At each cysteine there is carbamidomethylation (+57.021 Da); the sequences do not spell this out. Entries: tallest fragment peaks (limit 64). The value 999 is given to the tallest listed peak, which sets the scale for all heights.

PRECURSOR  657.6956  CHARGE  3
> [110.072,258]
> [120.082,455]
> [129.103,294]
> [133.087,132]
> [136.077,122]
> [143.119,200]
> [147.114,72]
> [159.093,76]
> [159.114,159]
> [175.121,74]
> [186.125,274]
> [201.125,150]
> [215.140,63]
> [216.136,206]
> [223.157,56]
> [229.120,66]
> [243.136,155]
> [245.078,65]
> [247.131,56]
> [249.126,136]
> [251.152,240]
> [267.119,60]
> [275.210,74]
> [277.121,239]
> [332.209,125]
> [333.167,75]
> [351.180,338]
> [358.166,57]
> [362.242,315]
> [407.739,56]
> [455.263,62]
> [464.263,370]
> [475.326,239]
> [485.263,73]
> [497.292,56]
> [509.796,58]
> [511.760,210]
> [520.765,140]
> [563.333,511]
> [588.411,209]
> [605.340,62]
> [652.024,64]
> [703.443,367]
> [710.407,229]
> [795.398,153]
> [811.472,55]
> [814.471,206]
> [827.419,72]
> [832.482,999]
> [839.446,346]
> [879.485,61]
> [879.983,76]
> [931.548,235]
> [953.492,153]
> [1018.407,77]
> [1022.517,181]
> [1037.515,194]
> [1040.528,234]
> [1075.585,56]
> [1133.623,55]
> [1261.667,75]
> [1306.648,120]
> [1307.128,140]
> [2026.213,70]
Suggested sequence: NVHLVFENSVEDILSKK
Posterior probability: 0.99
Modifications: none | Protein's organism: Homo sapiens
Annotated peaks:
110.072: Imm-H
120.082: Imm-F
129.103: y1-18
147.114: y1
186.125: a2
201.125: int. LS
216.136: int. SK
223.157: int. HL-28
229.120: int. VE
245.078: int. ED
249.126: int. FE-28
251.152: int. HL
275.210: y2
277.121: int. FE
333.167: b3-18
351.180: b3
358.166: int. EDI
362.242: y3
407.739: y7-18(2+)
464.263: b4
475.326: y4
497.292: int. HLVF
509.796: y9(2+)
511.760: b9-18(2+)
520.765: b9(2+)
563.333: b5
588.411: y5
652.024: p-17(3+)
703.443: y6
710.407: b6
814.471: y7-18
832.482: y7
839.446: b7
879.485: y15(2+)
879.983: y15(2+)+i
931.548: y8
953.492: b8
1022.517: b9-18
1040.528: b9
1261.667: y11

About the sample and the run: Source species: Homo sapiens. Ion dissociation was performed by HCD.